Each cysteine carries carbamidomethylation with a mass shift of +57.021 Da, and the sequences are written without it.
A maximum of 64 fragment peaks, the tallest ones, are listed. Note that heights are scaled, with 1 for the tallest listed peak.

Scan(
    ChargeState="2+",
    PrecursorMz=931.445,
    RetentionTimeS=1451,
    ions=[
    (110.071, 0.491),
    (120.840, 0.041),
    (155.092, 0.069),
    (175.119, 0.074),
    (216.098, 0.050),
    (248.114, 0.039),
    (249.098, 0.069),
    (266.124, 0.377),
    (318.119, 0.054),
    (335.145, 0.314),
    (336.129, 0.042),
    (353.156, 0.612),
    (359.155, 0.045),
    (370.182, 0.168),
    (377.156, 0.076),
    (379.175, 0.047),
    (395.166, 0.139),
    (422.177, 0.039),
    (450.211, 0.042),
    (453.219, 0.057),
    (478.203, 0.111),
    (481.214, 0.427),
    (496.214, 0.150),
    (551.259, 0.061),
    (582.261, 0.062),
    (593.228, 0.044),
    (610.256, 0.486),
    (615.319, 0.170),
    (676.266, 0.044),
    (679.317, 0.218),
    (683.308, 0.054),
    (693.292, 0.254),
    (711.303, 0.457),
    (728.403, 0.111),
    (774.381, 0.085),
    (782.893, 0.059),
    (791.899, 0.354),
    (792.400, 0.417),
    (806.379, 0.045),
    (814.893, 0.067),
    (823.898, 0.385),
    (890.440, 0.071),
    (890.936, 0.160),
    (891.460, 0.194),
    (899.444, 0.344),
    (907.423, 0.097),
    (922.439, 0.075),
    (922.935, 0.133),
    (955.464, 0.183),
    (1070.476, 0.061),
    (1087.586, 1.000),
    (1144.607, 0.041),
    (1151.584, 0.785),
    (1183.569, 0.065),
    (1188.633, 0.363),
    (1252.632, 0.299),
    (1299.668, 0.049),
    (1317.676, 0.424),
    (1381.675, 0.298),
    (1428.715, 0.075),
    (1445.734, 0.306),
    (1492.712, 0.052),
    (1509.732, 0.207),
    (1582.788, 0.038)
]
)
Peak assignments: 175.12: y1, 379.18: y3, 450.21: y4, 551.26: y5, 679.32: y7, 792.40: y8, 955.46: y9, 1151.58: y11, 1252.63: y12, 1381.68: y13, 1509.73: y14, 823.90: y15^2, 216.10: b2, 353.16: b3, 481.21: b4, 610.26: b5, 711.30: b6, 907.42: b8, 1183.57: b10, 615.32: y7-64, 728.40: y8-64, 891.46: y9-64, 1087.59: y11-64, 1188.63: y12-64, 1317.68: y13-64, 1445.73: y14-64, 1492.71: y14-17, 1582.79: y15-64, 791.90: y15-64^2, 814.89: y15-18^2, 335.15: b3-18, 336.13: b3-17, 593.23: b5-17, 693.29: b6-18, 453.22: a4, 582.26: a5, 683.31: a6, 899.44: parent-64^2, 922.44: parent-18^2, 922.94: parent-17^2, 266.12: internal QH, 359.16: internal QET, 377.16: internal HQE-18, 395.17: internal HQE, 496.21: internal HQET, 110.07: imm(H)
Likeliest peptide: SQHQETPVYLGATAGM[+15.9949]R
Probability correct: 0.99
Other candidates: none close
Monoisotopic mass: 1860.8788 Da; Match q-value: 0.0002; Taxon: Homo sapiens; Precursor neutral mass: 1860.875 Da

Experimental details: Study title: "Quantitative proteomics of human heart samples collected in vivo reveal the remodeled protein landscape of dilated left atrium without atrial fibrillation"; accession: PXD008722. Sample source (organism): Homo sapiens. Digestion: trypsin. MS instrument: Q Exactive | fragmentation: HCD.